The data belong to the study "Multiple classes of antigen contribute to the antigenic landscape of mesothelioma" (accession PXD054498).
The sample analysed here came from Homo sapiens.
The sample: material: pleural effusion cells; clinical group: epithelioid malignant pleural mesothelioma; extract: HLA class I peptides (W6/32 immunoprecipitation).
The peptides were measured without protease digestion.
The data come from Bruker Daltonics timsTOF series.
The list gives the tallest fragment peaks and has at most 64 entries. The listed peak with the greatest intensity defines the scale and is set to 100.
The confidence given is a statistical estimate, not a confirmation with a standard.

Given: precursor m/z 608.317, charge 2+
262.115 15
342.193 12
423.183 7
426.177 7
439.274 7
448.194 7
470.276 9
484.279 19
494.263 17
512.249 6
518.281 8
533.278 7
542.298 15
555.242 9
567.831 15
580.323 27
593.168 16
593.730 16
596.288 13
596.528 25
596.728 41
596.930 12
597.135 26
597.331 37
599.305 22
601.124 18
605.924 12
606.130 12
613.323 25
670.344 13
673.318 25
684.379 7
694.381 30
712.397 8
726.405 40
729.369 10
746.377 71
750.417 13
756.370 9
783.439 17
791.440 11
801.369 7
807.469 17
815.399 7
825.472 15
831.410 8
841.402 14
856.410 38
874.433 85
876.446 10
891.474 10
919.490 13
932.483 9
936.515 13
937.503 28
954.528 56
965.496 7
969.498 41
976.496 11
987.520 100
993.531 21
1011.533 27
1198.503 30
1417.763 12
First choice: EVIQKNLEGW
How sure: 99%
Other contenders: none
Mods: none
Explained intensity: 52%
Taxon: Homo sapiens
Peak labels: 262.115 y2, 746.377 y6, 874.433 y7, 987.520 y8, 494.263 y8++, 342.193 b3, 712.397 b6, 825.472 b7, 954.528 b8, 1011.533 b9, 729.369 y6-NH3, 856.410 y7-H2O, 969.498 y8-H2O, 580.323 b5-H2O, 694.381 b6-H2O, 807.469 b7-H2O, 936.515 b8-H2O, 937.503 b8-NH3, 993.531 b9-H2O, 599.305 precursor-H2O++, 484.279 internal IQKN